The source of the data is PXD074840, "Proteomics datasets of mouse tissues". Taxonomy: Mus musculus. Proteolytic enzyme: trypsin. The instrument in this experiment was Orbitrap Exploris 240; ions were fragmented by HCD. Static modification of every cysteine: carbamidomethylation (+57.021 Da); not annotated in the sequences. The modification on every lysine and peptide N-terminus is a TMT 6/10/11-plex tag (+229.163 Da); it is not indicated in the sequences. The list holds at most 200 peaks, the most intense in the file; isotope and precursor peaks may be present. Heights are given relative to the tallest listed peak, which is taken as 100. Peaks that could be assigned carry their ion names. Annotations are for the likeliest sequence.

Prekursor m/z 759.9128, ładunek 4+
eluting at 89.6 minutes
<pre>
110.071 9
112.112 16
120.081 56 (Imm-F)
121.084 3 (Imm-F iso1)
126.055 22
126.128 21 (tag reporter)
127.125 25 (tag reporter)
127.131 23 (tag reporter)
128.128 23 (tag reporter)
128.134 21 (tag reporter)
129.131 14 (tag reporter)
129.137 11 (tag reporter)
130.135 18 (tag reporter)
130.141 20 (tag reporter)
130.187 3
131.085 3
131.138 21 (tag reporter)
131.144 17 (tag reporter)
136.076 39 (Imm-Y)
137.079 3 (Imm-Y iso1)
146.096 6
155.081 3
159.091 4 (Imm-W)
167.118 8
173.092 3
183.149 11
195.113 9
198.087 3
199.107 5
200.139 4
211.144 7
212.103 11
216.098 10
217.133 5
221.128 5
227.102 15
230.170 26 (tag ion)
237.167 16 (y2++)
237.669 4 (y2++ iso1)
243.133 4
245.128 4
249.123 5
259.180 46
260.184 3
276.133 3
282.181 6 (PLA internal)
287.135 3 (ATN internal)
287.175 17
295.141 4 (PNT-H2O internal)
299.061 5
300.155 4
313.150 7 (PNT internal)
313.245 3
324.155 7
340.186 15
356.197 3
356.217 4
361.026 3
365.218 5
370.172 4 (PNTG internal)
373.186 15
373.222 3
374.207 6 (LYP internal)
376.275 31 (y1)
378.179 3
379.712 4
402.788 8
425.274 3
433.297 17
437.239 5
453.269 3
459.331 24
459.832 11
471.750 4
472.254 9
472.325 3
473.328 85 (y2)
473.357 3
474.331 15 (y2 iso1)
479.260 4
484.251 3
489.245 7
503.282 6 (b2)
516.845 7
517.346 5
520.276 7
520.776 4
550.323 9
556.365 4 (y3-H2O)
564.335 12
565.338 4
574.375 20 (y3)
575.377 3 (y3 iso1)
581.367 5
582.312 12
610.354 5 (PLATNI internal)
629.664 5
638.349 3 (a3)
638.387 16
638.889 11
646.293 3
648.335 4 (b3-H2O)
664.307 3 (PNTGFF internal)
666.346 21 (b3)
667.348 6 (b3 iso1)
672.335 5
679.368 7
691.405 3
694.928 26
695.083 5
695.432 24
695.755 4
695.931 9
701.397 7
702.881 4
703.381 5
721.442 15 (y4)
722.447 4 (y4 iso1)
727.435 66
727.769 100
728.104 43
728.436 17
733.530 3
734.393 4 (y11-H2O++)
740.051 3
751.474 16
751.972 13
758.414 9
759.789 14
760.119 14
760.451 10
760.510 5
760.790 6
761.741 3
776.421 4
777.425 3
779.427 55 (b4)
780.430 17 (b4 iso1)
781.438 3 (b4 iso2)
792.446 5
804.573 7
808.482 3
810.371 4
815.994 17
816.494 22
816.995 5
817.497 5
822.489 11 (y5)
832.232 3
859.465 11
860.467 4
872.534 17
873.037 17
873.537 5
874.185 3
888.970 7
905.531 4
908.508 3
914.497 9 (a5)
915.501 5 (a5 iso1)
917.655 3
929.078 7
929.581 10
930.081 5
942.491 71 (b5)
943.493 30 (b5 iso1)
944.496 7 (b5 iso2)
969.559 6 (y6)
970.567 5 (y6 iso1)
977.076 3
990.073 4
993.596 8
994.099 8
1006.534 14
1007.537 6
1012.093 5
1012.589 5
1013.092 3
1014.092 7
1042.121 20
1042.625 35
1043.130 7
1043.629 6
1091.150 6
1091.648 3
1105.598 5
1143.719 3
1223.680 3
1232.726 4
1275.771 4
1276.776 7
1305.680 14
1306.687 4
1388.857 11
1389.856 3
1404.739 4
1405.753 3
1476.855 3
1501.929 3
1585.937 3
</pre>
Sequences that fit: {"WSYLYPLATNIPNTGFFTFTPK": "90%"}
Monoisotopic mass: 3035.6203 Da
Share of listed intensity explained: 39%
Protein: Sushi domain-containing protein 2 (Susd2, Q9DBX3)
Location: 211-232
Precursor neutral mass: 3035.622 Da